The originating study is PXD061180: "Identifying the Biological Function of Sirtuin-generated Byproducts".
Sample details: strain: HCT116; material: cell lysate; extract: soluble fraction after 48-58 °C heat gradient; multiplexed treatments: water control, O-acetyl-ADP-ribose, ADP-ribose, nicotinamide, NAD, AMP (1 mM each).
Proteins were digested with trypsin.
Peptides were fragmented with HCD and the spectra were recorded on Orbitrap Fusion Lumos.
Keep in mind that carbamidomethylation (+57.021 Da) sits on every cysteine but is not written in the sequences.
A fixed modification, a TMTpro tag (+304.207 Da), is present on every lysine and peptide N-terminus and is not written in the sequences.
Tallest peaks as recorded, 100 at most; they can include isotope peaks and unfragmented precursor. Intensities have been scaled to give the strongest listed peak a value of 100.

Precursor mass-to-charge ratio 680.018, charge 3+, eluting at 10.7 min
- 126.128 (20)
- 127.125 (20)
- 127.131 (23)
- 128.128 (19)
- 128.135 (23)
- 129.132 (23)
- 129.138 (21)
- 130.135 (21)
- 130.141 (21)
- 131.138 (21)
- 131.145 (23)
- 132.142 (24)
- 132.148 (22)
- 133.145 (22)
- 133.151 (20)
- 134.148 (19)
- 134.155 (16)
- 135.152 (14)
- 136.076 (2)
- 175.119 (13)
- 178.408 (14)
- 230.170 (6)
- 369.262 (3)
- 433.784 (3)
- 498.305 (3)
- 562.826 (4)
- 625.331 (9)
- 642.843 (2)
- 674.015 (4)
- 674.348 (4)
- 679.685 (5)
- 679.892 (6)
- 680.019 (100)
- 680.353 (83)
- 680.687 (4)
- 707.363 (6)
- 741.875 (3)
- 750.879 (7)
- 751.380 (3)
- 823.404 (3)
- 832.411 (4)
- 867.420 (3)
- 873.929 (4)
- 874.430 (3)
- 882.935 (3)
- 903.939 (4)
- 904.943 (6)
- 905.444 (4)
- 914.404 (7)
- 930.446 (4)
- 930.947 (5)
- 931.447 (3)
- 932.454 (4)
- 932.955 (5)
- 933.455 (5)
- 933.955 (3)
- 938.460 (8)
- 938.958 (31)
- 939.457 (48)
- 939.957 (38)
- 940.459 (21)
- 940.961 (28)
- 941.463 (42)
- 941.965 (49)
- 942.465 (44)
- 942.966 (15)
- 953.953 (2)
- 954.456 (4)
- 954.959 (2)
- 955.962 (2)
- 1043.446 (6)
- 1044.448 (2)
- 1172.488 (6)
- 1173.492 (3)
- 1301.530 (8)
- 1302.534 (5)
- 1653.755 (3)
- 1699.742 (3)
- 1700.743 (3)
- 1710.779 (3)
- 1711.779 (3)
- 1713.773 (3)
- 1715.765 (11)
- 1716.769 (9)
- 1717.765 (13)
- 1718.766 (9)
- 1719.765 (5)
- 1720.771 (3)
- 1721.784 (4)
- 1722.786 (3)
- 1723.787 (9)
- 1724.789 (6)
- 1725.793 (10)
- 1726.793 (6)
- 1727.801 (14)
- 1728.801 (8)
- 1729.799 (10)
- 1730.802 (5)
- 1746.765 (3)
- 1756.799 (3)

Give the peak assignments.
{"175.119": "y1", "625.331": "y5", "914.404": "y7", "1043.446": "y8", "1172.488": "y9", "1301.530": "y10", "369.262": "b1^2+", "433.784": "b2^2+", "498.305": "b3^2+", "562.826": "b4^2+", "642.843": "b5^2+", "707.363": "b6^2+", "750.879": "b7^2+", "832.411": "b8^2+", "882.935": "b9^2+", "741.875": "b7-H2O^2+", "823.404": "b8-H2O^2+", "873.929": "b9-H2O^2+", "674.015": "precursor-H2O^3+", "680.019": "precursor^3+", "136.076": "imm(Y)", "126.128": "reporter", "127.125": "reporter", "127.131": "reporter", "128.128": "reporter", "128.135": "reporter", "129.132": "reporter", "129.138": "reporter", "130.135": "reporter", "130.141": "reporter", "131.138": "reporter", "131.145": "reporter", "132.142": "reporter", "132.148": "reporter", "133.145": "reporter", "133.151": "reporter", "134.148": "reporter", "134.155": "reporter", "135.152": "reporter", "674.348": "precursor-H2O^3+ isotope", "680.353": "precursor^3+ isotope", "680.687": "precursor^3+ 2nd isotope", "751.380": "b7^2+ isotope", "874.430": "b9-H2O^2+ isotope", "1044.448": "y8 isotope", "1173.492": "y9 isotope", "1302.534": "y10 isotope"}

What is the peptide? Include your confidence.
#1 KEEECESYTVR 99%

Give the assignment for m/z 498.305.
The peak at m/z 498.305 comes from b3^2+, that is, the first 3 residues (KEE), charge 2+.

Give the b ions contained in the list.
b1, b2, b3, b4, b5, b6, b7, b8 and b9.

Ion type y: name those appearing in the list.
y1, y5, y7, y8, y9 and y10.